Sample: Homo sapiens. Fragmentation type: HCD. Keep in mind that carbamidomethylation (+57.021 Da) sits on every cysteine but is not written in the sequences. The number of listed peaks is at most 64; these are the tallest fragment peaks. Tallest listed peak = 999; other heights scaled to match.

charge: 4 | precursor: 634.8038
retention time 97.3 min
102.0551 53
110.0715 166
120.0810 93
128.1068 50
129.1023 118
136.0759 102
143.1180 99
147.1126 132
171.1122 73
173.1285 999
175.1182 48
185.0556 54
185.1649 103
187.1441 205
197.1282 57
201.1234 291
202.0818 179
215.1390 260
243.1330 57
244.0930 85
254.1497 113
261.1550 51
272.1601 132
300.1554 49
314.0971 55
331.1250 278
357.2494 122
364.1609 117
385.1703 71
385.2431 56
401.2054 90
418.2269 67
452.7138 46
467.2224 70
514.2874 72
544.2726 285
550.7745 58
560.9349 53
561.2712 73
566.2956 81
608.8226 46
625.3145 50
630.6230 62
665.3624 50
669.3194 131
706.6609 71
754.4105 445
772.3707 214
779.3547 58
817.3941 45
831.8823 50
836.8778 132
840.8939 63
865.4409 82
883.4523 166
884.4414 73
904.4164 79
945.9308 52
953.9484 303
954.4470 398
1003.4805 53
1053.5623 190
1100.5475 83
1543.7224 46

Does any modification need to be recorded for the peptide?
No, none to report.

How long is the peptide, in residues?
Number of residues: 22.

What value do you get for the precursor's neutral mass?
With 1.00728 as the proton mass, (m/z − 1.00728) × 4 = 2535.186 Da.

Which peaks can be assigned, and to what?
175.1182: y1 +R
467.2224: y3 +YE
566.2956: y4 +V
817.3941: y6 +NH
904.4164: y7 +S
452.7138: y7++
1003.4805: y8 +V
1100.5475: y9 +P
550.7745: y9++
1543.7224: y13
772.3707: y13++
840.8939: y14++ +H
560.9349: y14+++
953.9484: y16++ +PE
669.3194: y17+++ +V
779.3547: y20+++ +SNE
201.1234: b2 +SI
831.8823: y14-H2O++
385.1703: b4-NH3
173.1285: a2
331.1250: int. SNE
364.1609: int. PEH
102.0551: E immonium
110.0715: H immonium
136.0759: Y immonium
561.2712: y14+++ isotope
954.4470: y16++ isotope

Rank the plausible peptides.
SISNEVPEHPCVSPVSNHVYER, probability 99%

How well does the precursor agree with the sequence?
The calculated value is m/z 634.8026, and the resulting error is +1.9 ppm.